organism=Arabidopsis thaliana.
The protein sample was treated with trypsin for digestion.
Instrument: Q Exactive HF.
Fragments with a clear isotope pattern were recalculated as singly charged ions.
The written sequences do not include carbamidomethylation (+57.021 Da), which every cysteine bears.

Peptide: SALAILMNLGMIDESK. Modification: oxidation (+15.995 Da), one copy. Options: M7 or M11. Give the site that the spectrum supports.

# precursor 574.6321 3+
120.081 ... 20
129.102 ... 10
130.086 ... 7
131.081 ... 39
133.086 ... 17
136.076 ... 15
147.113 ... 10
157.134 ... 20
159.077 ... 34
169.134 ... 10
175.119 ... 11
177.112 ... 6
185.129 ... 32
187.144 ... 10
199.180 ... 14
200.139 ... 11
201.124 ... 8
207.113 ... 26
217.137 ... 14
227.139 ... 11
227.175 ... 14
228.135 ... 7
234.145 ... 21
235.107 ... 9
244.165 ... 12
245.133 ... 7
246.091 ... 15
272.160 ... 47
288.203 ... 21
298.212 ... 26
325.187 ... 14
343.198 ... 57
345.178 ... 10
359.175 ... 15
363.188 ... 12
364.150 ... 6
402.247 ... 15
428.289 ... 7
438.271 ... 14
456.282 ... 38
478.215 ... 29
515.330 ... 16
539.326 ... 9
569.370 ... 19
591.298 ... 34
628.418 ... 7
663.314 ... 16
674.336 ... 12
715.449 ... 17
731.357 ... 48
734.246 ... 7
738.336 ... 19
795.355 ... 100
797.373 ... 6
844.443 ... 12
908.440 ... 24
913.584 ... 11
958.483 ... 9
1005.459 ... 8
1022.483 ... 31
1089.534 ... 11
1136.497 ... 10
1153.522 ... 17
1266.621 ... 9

SALAILMNLGM(+15.99)IDESK, with M11 as the site. Ion evidence (y7 at 795.355, y8 at 908.440 and y9 at 1022.483) fits M11, not M7.

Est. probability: 99%
Peaks accounted for:
y1-H2O: 129.102
y1-NH3: 130.086
a2: 131.081
y1: 147.113
int AL-CO: 157.134
b2: 159.077
int AL: 185.129
int IL-CO: 199.180
int NL-CO: 200.139
int LM-CO: 217.137
int IL: 227.175
int NL: 228.135
y2: 234.145
a3: 244.165
int LM: 245.133
int MN: 246.091
b3: 272.160
int LAI: 298.212
b4-H2O: 325.187
b4: 343.198
y3-H2O: 345.178
int LMN: 359.175
y3: 363.188
a5: 428.289
b5-H2O: 438.271
b5: 456.282
y4: 478.215
b6: 569.370
y5: 591.298
y6-CH4SO: 674.336
y7-CH4SO: 731.357
y6: 738.336
y7: 795.355
y8-CH4SO: 844.443
y8: 908.440
y9-CH4SO: 958.483
y9-NH3: 1005.459
y9: 1022.483
y10-NH3: 1136.497
y10: 1153.522